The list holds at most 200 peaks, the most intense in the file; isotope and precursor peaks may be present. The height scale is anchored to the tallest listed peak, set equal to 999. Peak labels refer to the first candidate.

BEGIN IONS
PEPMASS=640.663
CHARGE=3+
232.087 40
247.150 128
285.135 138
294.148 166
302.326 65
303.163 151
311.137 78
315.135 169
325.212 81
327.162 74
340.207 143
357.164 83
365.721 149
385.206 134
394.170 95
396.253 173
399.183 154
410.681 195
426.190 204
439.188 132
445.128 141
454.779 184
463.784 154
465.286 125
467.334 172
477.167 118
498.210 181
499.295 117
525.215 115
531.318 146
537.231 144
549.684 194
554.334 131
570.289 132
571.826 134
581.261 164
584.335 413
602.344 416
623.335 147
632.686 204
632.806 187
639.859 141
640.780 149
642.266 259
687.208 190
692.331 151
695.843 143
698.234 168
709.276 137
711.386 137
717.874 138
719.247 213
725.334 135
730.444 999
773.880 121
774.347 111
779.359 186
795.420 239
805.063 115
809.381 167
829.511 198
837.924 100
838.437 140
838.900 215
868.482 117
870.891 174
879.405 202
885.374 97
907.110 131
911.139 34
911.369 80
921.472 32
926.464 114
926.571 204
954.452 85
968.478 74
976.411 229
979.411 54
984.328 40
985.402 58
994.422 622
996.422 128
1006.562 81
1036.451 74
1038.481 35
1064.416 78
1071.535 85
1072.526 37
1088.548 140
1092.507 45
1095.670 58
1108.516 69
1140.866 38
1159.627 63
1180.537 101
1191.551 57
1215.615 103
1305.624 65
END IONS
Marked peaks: 365.721 is y7++ | 385.206 is int(VEGV) | 454.779 is y9-H2O++ | 463.784 is y9++ | 531.318 is y5 | 537.231 is b10-H2O++ | 571.826 is y11++ | 584.335 is y6-H2O | 602.344 is y6 | 717.874 is y13-H2O++ | 730.444 is y7 | 795.420 is y14++ | 829.511 is y8 | 837.924 is b16++ | 879.405 is b8 | 926.571 is y9 | 976.411 is b9-H2O | 994.422 is b9
Best match: SGSVHFYTDPVKAVEGVK
Probability correct: 99%
Elemental formula: C87H134N22O27
Intensity explained: 33%
Cleavages seen: 9 of 17
Observed mass: 1918.967 Da
Order taken from the database: S1-V4, H5-Y7, V14-G16, V17-K18

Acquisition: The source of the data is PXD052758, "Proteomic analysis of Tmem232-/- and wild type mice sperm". organism=Mus musculus. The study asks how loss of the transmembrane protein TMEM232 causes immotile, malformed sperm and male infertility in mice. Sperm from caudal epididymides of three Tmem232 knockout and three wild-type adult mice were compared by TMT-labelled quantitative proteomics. Sample details: material: sperm from caudal epididymis; time: 8 weeks old; multiplexed genotypes: Tmem232 knockout and wild type. Peptides were generated by digestion with trypsin. The measurements were made on timsTOF Pro. Multiply charged fragments may be listed at their singly charged m/z, since the data were charge-deconvoluted.